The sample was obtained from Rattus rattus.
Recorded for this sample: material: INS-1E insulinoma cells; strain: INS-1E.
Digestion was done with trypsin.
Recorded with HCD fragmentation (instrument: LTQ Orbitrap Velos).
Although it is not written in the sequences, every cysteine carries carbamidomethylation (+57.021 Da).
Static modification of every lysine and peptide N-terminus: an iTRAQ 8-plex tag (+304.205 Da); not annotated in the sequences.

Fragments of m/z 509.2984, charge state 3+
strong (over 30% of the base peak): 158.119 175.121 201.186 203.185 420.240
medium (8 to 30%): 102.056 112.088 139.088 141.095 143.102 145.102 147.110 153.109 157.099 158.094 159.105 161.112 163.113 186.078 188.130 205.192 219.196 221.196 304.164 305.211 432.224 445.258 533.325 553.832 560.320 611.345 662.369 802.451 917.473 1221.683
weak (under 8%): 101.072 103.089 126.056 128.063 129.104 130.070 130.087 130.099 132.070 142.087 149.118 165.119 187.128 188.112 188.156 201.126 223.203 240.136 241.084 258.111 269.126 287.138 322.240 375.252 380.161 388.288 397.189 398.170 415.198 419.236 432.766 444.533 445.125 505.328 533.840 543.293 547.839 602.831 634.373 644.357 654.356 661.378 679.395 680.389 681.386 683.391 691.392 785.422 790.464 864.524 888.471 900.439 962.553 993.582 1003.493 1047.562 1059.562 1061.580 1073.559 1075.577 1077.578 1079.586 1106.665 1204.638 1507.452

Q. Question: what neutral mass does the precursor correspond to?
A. Taking the proton mass 1.00728 off the m/z and then multiplying by 3 gives 1524.873 Da.

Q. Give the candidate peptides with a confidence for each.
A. DLEKQER, 98%

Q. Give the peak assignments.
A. imm Q (101.072); imm E (102.056); imm R-NH3 (112.088); y1-NH3 (158.094); y1 (175.121); y2-NH3 (287.138); y2 (304.164); intact tag (305.211); y3-NH3 (415.198); b1 (420.240); y3 (432.224); y4²⁺ (432.766); a2 (505.328); b2 (533.325); b4²⁺ (547.839); y6²⁺ (553.832); a3 (634.373); b3-H2O (644.357); b3 (662.369); y4 (864.524); y5 (993.582); y6 (1106.665)

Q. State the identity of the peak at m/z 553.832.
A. The ion observed at m/z 553.832 is y6²⁺. It represents the last 6 residues (LEKQER), charge 2+.